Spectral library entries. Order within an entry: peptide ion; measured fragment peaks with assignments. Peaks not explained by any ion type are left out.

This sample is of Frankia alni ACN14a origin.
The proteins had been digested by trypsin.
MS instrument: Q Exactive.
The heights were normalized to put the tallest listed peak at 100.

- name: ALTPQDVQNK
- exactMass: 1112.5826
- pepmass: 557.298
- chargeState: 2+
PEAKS
> 84.045  9 [imm Q-NH3]
> 84.082  9 [imm K-NH3]
> 86.097  33 [imm L/I]
> 101.071  7 [imm Q]
> 129.103  31 [y1-H2O]
> 130.086  5 [y1-NH3]
> 147.113  13 [y1]
> 157.134  81 [a2]
> 171.113  7 [int TP-CO]
> 181.097  7 [int TP-H2O]
> 185.129  100 [b2]
> 198.124  4 [int PQ-CO]
> 199.108  5 [int TP]
> 215.139  8 [int LT]
> 226.119  21 [int PQ]
> 244.129  4 [y2-NH3]
> 261.156  14 [y2]
> 286.176  26 [b3]
> 341.146  14 [int PQD]
> 343.160  4 [int QDV]
> 357.181  4 [y6-H2O²⁺]
> 372.187  8 [y3-NH3]
> 389.214  11 [y3]
> 406.200  11 [y7-NH3²⁺]
> 414.714  100 [y7²⁺]
> 440.214  9 [int PQDV]
> 456.234  14 [y8-H2O²⁺]
> 465.239  24 [y8²⁺]
> 488.283  14 [y4]
> 548.296  5 [prec-H2O²⁺]
> 548.789  4 [prec-NH3²⁺]
> 568.272  9 [int PQDVQ]
> 603.310  23 [y5]
> 682.316  4 [int PQDVQN]
> 714.339  10 [y6-NH3]
> 731.369  17 [y6]
> 811.398  6 [y7-NH3]
> 828.421  69 [y7]
> 929.470  14 [y8]
Assignment confidence: very strong, 99%

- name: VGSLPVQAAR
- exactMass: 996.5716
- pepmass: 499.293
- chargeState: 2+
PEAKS
> 70.066  17 [imm P]
> 72.082  35 [imm V]
> 84.045  4 [imm Q-NH3]
> 86.097  53 [imm L/I]
> 101.071  4 [imm Q]
> 112.088  4 [imm R-NH3]
> 115.087  7 [int AA-CO]
> 129.102  23 [a2]
> 143.082  3 [int AA]
> 145.061  3 [int GS]
> 157.097  17 [b2]
> 158.093  3 [y1-NH3]
> 169.134  8 [int PV-CO]
> 173.129  10 [int SL-CO]
> 175.119  20 [y1]
> 197.128  6 [int PV]
> 201.124  9 [int SL]
> 226.119  24 [b3-H2O]
> 240.135  7 [int GSL-H2O]
> 244.129  34 [b3]
> 246.156  6 [y2]
> 258.145  8 [int GSL]
> 317.195  3 [y3]
> 321.190  32 [y6²⁺]
> 325.186  4 [int PVQ]
> 339.203  6 [b4-H2O]
> 377.733  4 [y7²⁺]
> 445.251  11 [y4]
> 544.321  6 [y5]
> 624.346  3 [y6-NH3]
> 641.374  100 [y6]
> 754.459  4 [y7]
> 841.496  5 [y8]
> 898.510  8 [y9]
Assignment confidence: very strong, 99%

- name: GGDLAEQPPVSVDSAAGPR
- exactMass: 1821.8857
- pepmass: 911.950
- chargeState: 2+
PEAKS
> 157.134  1 [int LA-CO]
> 175.119  2 [y1]
> 185.129  4 [int LA]
> 201.087  3 [int AE]
> 230.077  6 [b3]
> 240.098  2 [int EQ-H2O]
> 258.108  3 [int EQ]
> 315.165  7 [a4]
> 329.145  3 [int AEQ]
> 329.193  2 [y3]
> 343.161  5 [b4]
> 386.204  6 [a5]
> 396.189  3 [b5-H2O]
> 400.230  2 [y4]
> 414.198  8 [b5]
> 426.196  3 [int AEQP]
> 515.246  3 [a6]
> 525.229  5 [b6-H2O]
> 528.276  2 [y11²⁺]
> 543.242  8 [b6]
> 558.299  12 [y6]
> 576.804  26 [y12²⁺]
> 595.306  1 [int PPVSVD]
> 631.827  3 [y13-H2O²⁺]
> 643.301  1 [a7]
> 653.288  4 [b7-H2O]
> 671.299  4 [b7]
> 673.325  4 [y7]
> 772.394  3 [y8]
> 859.427  11 [y9]
> 958.496  2 [y10]
> 1055.547  14 [y11]
> 1134.598  3 [y12-H2O]
> 1152.601  100 [y12]
> 1262.643  1 [y13-H2O]
> 1263.638  8 [y13-NH3]
> 1280.658  6 [y13]
> 1391.691  2 [y14-H2O]
> 1409.701  6 [y14]
> 1480.734  2 [y15]
> 1481.749  3 [y15 isotope]
Assignment confidence: very strong, 99%

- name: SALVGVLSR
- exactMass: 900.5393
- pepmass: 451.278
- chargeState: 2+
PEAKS
> 72.082  17 [imm V]
> 86.097  100 [imm L/I]
> 112.087  2 [imm R-NH3]
> 131.082  25 [a2]
> 157.134  3 [int AL-CO]
> 158.093  3 [y1-NH3]
> 159.077  30 [b2]
> 175.119  18 [y1]
> 185.128  3 [int AL]
> 185.165  25 [int LV-CO]
> 201.124  2 [int LS]
> 213.160  8 [int LV]
> 245.125  6 [y2-NH3]
> 256.166  2 [int VGV]
> 262.151  7 [y2]
> 270.182  3 [int LVG]
> 272.161  40 [b3]
> 343.236  2 [a4]
> 358.209  4 [y3-NH3]
> 371.230  2 [b4]
> 375.234  9 [y3]
> 474.303  7 [y4]
> 514.302  2 [y5-NH3]
> 531.325  89 [y5]
> 630.394  38 [y6]
> 743.480  8 [y7]
Assignment confidence: very strong, 99%

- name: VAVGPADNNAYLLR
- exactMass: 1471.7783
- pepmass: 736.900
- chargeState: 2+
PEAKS
> 127.087  21 [int GP-CO]
> 129.102  33 [int VG-CO]
> 141.102  13 [int PA-CO]
> 143.118  41 [a2]
> 155.082  26 [int GP]
> 157.097  6 [int VG]
> 169.097  16 [int PA]
> 171.113  97 [b2]
> 175.119  44 [y1]
> 226.119  27 [int GPA]
> 228.134  12 [int AVG]
> 270.180  9 [b3]
> 284.124  12 [int PAD]
> 288.204  19 [y2]
> 299.207  6 [a4]
> 325.186  5 [int AVGP]
> 327.203  8 [b4]
> 341.147  16 [int GPAD]
> 401.287  23 [y3]
> 564.352  27 [y4]
> 573.799  95 [y10²⁺]
> 593.798  8 [y11-NH3²⁺]
> 602.311  52 [y11²⁺]
> 635.388  22 [y5]
> 651.842  10 [y12²⁺]
> 749.432  20 [y6]
> 863.475  47 [y7]
> 961.474  6 [y8-NH3]
> 978.501  62 [y8]
> 1049.537  38 [y9]
> 1146.591  77 [y10]
> 1203.613  100 [y11]
> 1302.680  17 [y12]
Assignment confidence: very strong, 99%

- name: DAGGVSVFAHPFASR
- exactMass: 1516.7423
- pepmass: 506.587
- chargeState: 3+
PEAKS
> 110.072  29 [imm H]
> 120.081  46 [imm F]
> 159.077  100 [a2]
> 159.113  16 [int VS-CO]
> 169.097  5 [int VS-H2O]
> 175.119  30 [y1]
> 187.072  45 [b2]
> 187.108  13 [int VS]
> 209.104  6 [int AH]
> 214.118  9 [int GGV]
> 244.093  9 [b3]
> 289.158  7 [y5²⁺]
> 301.113  21 [b4]
> 301.150  8 [int GGVS]
> 316.163  5 [y3-NH3]
> 333.190  7 [y3]
> 334.177  6 [int SVF]
> 356.171  9 [int FAH]
> 357.688  16 [y6²⁺]
> 466.740  20 [y8²⁺]
> 480.256  6 [y4]
> 516.275  11 [y9²⁺]
> 559.791  26 [y10²⁺]
> 577.310  91 [y5]
> 666.344  8 [y13²⁺]
> 666.849  8 [y13²⁺ isotope]
> 714.367  29 [y6]
> 785.405  30 [y7]
> 932.473  41 [y8]
> 1118.568  11 [y10]
Assignment confidence: very strong, 99%